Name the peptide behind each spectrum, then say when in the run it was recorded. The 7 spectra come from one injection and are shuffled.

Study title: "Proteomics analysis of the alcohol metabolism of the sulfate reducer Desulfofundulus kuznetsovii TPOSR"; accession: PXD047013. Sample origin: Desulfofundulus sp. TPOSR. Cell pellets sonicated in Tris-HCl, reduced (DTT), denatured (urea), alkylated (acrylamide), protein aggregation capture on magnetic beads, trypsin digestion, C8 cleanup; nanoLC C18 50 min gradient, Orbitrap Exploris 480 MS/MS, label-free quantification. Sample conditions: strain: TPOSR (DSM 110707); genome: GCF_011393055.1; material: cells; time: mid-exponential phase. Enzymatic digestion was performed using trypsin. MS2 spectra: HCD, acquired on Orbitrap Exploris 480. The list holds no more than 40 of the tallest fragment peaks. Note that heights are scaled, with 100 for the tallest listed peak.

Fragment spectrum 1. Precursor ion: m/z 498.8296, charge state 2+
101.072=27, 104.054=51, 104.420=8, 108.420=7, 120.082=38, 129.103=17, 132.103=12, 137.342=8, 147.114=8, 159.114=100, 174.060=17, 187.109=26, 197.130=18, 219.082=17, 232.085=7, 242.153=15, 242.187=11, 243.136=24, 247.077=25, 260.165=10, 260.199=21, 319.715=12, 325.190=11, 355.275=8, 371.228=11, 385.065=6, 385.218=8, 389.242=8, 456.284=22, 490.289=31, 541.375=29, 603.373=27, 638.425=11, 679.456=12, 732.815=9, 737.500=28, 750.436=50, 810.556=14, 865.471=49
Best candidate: SVLKIPVQL
Confidence: 99%
Peak annotations:
ion	m/z
a2+	159.114
b5+	541.375
b7+	737.500
imm. Q	101.072
b2+	187.109
y2-NH3+	243.136
y4+	456.284
y2-H2O+	242.153
y7+	810.556
y1+	132.103
b6++	319.715
int(PVQ)	325.190
b6+	638.425
y2+	260.165
int(LKI)	355.275
tR = 34.2 min

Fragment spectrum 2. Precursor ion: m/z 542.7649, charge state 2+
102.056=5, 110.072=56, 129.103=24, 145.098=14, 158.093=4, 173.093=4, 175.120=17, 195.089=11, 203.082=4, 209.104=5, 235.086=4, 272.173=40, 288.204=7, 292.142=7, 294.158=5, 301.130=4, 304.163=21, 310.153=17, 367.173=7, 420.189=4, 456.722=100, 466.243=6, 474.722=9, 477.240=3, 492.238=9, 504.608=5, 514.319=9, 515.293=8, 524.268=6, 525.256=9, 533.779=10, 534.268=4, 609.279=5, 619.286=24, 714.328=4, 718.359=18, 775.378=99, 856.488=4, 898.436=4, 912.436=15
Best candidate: TAHGVWEER
Confidence: 99%
Peak annotations:
ion	m/z
y7++	456.722
y6+	775.378
imm. H	110.072
y4+	619.286
y2+	304.163
y5+	718.359
y1+	175.120
b3+	310.153
y7+	912.436
a2+	145.098
int(HG)	195.089
y8++	492.238
b3-H2O+	292.142
b4+	367.173
b5+	466.243
int(AH)	209.104
int(HGV)	294.158
imm. E	102.056
b2+	173.093
y1-NH3+	158.093
tR = 12.4 min

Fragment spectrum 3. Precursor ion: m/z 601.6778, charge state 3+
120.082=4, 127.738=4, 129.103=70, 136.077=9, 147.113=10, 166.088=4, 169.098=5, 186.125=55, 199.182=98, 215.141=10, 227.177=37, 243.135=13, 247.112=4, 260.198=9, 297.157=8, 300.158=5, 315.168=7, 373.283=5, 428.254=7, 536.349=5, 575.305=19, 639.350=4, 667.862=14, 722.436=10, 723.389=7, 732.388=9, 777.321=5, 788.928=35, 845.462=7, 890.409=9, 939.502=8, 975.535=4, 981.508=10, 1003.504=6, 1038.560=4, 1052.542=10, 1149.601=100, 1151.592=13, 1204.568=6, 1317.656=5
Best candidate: IILEGKPAGSDWYLLK
Confidence: 99%
Peak annotations:
ion	m/z
y10+	1149.601
a2+	199.182
y1-H2O+	129.103
int(GK)	186.125
b2+	227.177
y14++	788.928
y10++	575.305
y12++	667.862
int(LE)	243.135
y9+	1052.542
y1+	147.113
y8+	981.508
y5+	722.436
int(LE-CO)	215.141
y13++	732.388
y2+	260.198
imm. Y	136.077
int(EGK-H2O)	297.157
y13-H2O++	723.389
int(LEGK)	428.254
int(EGK)	315.168
y15++	845.462
int(PA)	169.098
y3+	373.283
int(LEG)	300.158
y4+	536.349
y11++	639.350
tR = 32.8 min

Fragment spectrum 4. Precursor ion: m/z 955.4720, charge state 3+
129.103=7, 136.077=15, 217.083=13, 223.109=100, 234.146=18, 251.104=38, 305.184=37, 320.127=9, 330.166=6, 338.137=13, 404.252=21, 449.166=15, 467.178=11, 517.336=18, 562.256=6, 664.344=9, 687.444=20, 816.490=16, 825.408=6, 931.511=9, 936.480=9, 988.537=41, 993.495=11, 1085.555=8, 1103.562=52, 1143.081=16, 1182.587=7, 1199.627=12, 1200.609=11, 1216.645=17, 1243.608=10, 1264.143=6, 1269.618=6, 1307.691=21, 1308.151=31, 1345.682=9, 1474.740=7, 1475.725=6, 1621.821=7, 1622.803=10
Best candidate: SYSELDAVQHIFEELDGDEGLLVASK
Confidence: 99%
Peak annotations:
ion	m/z
a2+	223.109
y11+	1103.562
y10+	988.537
b2+	251.104
y3+	305.184
y4+	404.252
y7+	687.444
y5+	517.336
y2+	234.146
y12+	1216.645
y21++	1143.081
y8+	816.490
imm. Y	136.077
b4-H2O+	449.166
int(SE)	217.083
b3+	338.137
y22++	1199.627
b4+	467.178
b11+	1243.608
y17++	936.480
y9+	931.511
b3-H2O+	320.127
y13+	1345.682
y13-H2O++	664.344
y20++	1085.555
y15+	1621.821
y14+	1474.740
y1-H2O+	129.103
y23++	1264.143
int(SEL)	330.166
b5-H2O+	562.256
tR = 55.7 min

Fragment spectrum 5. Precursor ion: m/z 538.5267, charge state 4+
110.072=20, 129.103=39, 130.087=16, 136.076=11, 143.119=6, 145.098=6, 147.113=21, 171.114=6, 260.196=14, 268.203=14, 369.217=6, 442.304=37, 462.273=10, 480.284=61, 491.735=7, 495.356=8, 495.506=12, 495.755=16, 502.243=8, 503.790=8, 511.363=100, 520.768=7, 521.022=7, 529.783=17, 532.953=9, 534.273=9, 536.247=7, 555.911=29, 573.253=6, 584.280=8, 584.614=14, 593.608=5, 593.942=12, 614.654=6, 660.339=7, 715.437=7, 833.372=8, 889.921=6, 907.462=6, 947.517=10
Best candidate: ATHDRTHYYPGHDNLLIK
Confidence: 99%
Peak annotations:
ion	m/z
y1-H2O+	129.103
b14+++	555.911
y1+	147.113
imm. H	110.072
y16++++ isotope	495.755
y1-NH3+	130.087
y2+	260.196
y16++++	495.506
imm. Y	136.076
p-NH3++++	534.273
y9++	503.790
b14++	833.372
y17++++ isotope	521.022
y16+++	660.339
y17++++	520.768
y6+	715.437
b8++	491.735
b15++	889.921
b9++	573.253
y15+++	614.654
a2+	145.098
b15+++	593.608
tR = 14.4 min

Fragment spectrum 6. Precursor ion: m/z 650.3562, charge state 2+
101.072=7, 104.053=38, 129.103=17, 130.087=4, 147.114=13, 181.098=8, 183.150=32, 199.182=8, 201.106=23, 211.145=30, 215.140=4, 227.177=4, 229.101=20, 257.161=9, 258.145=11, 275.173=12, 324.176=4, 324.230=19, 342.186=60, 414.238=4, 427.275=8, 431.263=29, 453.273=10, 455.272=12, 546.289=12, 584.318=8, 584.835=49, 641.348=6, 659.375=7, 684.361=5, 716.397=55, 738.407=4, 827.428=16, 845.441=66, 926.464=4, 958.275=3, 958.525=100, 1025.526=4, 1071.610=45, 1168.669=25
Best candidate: MPILEGLDGVQK
Confidence: 99%
Peak annotations:
ion	m/z
y9+	958.525
y8+	845.441
b3+	342.186
y7+	716.397
y11++	584.835
y10+	1071.610
imm. M	104.053
int(PI-CO)	183.150
int(PI)	211.145
y4+	431.263
y11+	1168.669
a2+	201.106
b2+	229.101
int(PIL)	324.230
y1-H2O+	129.103
y8-H2O+	827.428
y1+	147.114
y2+	275.173
b4+	455.272
y5+	546.289
y2-NH3+	258.145
int(PILE)	453.273
y2-H2O+	257.161
a4+	427.275
int(IL-CO)	199.182
b5+	584.318
y6+	659.375
imm. Q	101.072
p-H2O++	641.348
b3-H2O+	324.176
y1-NH3+	130.087
b9+	926.464
y4-NH3+	414.238
int(IL)	227.177
tR = 31.5 min

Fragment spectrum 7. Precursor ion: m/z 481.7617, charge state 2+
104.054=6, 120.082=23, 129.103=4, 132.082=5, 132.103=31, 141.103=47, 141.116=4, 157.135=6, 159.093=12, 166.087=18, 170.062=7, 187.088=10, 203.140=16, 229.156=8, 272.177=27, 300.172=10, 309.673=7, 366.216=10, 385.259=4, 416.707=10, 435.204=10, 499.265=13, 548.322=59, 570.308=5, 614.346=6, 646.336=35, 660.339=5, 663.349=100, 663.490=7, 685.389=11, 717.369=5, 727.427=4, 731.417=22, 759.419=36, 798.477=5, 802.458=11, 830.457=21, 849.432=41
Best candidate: LWDYRPL
Confidence: 99%
Peak annotations:
ion	m/z
y5+	663.349
y4+	548.322
y6+	849.432
y1+	132.103
a2+	272.177
imm. W	159.093
b2+	300.172
int(DYR)	435.204
y6-NH3++	416.707
y2+	229.156
y3+	385.259
tR = 31.6 min